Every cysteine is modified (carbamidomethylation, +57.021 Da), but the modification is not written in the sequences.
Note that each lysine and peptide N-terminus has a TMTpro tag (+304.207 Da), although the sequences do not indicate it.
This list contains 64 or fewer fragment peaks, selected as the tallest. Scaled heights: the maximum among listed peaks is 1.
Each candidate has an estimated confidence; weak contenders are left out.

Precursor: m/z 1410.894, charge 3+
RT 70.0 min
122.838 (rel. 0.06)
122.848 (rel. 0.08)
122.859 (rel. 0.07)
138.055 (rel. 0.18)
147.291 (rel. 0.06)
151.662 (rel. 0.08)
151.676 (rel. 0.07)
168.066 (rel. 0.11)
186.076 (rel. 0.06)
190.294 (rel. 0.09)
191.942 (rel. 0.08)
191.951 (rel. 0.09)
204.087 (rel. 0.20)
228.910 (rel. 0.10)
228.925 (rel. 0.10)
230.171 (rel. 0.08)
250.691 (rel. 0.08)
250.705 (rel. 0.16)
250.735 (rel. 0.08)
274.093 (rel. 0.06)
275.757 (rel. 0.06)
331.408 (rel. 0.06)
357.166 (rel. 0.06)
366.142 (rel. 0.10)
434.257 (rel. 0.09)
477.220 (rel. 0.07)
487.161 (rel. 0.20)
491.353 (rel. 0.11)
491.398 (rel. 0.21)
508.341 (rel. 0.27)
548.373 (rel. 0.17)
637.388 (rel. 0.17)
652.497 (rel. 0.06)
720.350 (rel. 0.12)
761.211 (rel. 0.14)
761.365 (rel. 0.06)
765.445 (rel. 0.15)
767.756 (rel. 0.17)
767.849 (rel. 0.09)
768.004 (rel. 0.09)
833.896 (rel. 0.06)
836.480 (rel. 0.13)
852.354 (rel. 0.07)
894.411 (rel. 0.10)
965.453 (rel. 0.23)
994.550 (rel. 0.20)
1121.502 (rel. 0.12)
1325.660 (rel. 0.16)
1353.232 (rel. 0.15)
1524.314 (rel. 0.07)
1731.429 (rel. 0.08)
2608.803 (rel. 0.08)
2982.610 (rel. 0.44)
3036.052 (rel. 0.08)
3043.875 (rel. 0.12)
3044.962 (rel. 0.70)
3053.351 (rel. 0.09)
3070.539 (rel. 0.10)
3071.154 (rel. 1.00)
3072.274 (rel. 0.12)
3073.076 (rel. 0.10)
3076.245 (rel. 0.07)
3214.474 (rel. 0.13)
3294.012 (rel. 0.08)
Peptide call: EGGGDSSASS[+79.9663]PTEEEQEQGEMS[+79.9663]ACSDEGTAQEGK as its M+1 isotope
Certainty: uncertain
Could also be: EGGGDSSASS[+79.9663]PT[+79.9663]EEEQEQGEMSACSDEGTAQEGK as its M+1 isotope (outside chance); EGGGDSSAS[+79.9663]SPTEEEQEQGEMS[+79.9663]ACSDEGTAQEGK as its M+1 isotope (outside chance); EGGGDSSAS[+79.9663]SPT[+79.9663]EEEQEQGEMSACSDEGTAQEGK as its M+1 isotope (outside chance)
Localization is not certain.
Annotation (first sequence): y2 508.341 | y3 637.388 | y4 765.445 | y5 836.480 | y7 994.550 | y10 1325.660 | b1 434.257 | b5 720.350 | b7 894.411 | b8 965.453 | b10-H3PO4 1121.502

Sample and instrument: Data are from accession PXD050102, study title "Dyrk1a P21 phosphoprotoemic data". The sample analysed here came from Mus musculus. The study characterises knock-in mice carrying a human autism-linked Dyrk1a frameshift mutation (I48K) and tests whether early chronic lithium treatment rescues their phenotypes. Whole-brain phospho-proteomes were compared between wild-type and mutant mice, vehicle- or lithium-treated, at postnatal day 21. Only two fraction runs are deposited, so each run likely holds several conditions. Recorded for this sample: material: whole brain; time: postnatal day 21; extract: phosphopeptide immunoaffinity enrichment. Protease used: trypsin. Measured on Orbitrap Fusion (HCD).